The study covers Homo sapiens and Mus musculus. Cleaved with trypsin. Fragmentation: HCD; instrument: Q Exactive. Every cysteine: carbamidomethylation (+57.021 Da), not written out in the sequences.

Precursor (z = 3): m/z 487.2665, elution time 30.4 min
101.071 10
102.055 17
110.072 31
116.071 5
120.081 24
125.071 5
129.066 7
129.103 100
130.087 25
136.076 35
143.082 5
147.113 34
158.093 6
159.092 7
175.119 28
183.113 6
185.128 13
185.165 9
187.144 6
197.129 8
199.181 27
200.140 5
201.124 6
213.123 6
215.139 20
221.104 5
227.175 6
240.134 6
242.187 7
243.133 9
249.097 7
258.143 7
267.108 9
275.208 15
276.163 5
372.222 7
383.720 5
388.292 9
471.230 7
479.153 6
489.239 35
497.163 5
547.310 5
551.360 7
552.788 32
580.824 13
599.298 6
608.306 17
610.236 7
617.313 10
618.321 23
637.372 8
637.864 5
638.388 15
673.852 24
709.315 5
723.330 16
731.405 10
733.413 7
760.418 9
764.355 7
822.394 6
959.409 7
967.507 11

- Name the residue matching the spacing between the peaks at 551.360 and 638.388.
  The gap equals 87.028 and corresponds to serine (S), which has a residue mass of 87.032.

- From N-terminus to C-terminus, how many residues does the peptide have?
  A total of 12 residues.

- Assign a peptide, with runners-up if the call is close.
  ILEHDDVSYLKK, 99%

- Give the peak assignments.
  - y1, 147.113
- y2, 275.208
- y3, 388.292
- y4, 551.360
- y5, 638.388
- y8, 967.507
- y9²⁺, 552.788
- y10²⁺, 617.313
- y11²⁺, 673.852
- b2, 227.175
- b5, 608.306
- b6, 723.330
- b7, 822.394
- y1-H2O, 129.103
- y1-NH3, 130.087
- a2, 199.181
- internal-EHDD, 497.163
- imm. E, 102.055
- imm. H, 110.072
- imm. Y, 136.076

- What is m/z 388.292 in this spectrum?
  The m/z 388.292 peak is y3, meaning the last 3 residues (LKK), charge 1+.

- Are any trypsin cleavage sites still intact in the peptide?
  1, located after K11.

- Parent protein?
  Ganglioside-induced differentiation-associated protein 1-like 1 (GDAP1L1, Q96MZ0, Homo sapiens), residues 218 to 229 (shared; other genes: 1).

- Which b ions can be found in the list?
  b2, b5, b6 and b7.